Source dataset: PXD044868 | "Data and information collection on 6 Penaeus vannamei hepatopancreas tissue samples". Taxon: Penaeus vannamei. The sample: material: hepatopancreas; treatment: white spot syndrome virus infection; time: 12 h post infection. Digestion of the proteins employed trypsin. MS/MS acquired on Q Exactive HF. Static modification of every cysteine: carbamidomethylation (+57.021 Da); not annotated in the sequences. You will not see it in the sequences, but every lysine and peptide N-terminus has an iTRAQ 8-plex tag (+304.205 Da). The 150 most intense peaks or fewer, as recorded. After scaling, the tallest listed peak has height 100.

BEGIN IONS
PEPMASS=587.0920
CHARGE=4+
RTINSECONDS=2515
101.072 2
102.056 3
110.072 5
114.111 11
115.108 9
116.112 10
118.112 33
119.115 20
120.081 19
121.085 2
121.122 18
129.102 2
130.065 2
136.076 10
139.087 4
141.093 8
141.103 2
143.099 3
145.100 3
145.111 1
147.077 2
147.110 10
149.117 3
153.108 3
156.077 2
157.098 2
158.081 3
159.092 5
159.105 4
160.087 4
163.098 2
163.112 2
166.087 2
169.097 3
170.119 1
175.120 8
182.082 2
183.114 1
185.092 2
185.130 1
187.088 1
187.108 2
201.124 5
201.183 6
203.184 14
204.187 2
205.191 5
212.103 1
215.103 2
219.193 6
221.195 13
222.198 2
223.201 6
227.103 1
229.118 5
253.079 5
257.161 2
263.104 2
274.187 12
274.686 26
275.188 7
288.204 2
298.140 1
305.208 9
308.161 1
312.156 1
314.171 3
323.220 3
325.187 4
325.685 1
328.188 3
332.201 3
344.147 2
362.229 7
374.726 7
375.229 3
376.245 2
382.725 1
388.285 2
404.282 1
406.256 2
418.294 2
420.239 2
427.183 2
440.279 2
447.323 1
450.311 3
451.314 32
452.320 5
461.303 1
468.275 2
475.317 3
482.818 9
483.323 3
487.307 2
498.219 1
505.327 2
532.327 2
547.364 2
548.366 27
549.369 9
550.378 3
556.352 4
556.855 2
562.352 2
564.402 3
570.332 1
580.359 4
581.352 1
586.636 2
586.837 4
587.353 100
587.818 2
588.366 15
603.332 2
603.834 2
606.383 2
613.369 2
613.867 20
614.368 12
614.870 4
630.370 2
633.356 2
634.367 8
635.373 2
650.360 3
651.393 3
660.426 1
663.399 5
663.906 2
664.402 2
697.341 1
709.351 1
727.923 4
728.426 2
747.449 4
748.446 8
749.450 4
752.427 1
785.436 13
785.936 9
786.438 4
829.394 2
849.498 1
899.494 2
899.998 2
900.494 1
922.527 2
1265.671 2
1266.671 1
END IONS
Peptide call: GLGKFDVEDIDPK (near certain, 99%)
Modified residues: only the fixed ones
Theoretical neutral mass: 2344.3406 Da
Precursor error: -0.7 ppm
Measured neutral mass: 2344.339 Da
Specificity: one end was not made by the enzyme
Stretches of unproven order: V7-E8
Fragment annotation:
mz,ion
102.06,immonium E
114.11,reporter ion
115.11,reporter ion
116.11,reporter ion
118.11,reporter ion
119.12,reporter ion
121.12,reporter ion
274.69,y2^2
275.19,y2^2 isotope
305.21,tag ion
332.20,y3^2
362.23,b1
447.32,a2
451.31,y1
452.32,y1 isotope
475.32,b2
482.82,b4^2
483.32,b4^2 isotope
532.33,b3
548.37,y2
549.37,y2 isotope
550.38,y2 2nd isotope
556.35,b5^2
556.86,b5^2 isotope
613.87,b6^2
614.37,b6^2 isotope
614.87,b6^2 2nd isotope
663.40,y3
664.40,y3 isotope
727.92,b8^2
728.43,b8^2 isotope
785.44,b9^2
785.94,b9^2 isotope
786.44,b9^2 2nd isotope
899.49,b11^2
900.00,b11^2 isotope
900.49,b11^2 2nd isotope